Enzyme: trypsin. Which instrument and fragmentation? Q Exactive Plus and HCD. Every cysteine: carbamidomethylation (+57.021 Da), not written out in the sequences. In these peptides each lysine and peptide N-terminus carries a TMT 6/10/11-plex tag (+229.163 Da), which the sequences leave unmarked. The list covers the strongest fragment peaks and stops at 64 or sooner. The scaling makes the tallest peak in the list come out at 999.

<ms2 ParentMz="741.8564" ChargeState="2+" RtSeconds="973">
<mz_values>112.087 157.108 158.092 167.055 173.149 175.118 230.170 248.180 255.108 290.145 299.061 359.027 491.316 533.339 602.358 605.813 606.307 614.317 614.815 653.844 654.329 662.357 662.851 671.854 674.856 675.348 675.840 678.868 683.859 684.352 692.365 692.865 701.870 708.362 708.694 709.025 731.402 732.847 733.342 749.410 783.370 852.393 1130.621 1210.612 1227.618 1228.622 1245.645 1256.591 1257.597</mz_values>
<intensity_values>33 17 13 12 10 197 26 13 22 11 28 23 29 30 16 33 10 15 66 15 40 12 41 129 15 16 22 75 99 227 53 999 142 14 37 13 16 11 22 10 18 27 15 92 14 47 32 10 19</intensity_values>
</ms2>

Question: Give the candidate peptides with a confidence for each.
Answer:
1. FRS[+79.9663]EHNLDR (prob. 99%)

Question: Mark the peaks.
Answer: 175.118 [y1] | 290.145 [y2] | 654.329 [y5] | 783.370 [y6] | 533.339 [b2] | 157.108 [y1-H2O] | 158.092 [y1-NH3] | 852.393 [y7-H3PO4] | 602.358 [b3-H3PO4] | 731.402 [b4-H3PO4] | 1210.612 [b8-H3PO4] | 605.813 [b8-H3PO4++] | 692.865 [prec-H3PO4++] | 732.847 [prec-H2O++] | 733.342 [prec-NH3++] | 112.087 [imm(R-NH3)] | 230.170 [intact tag]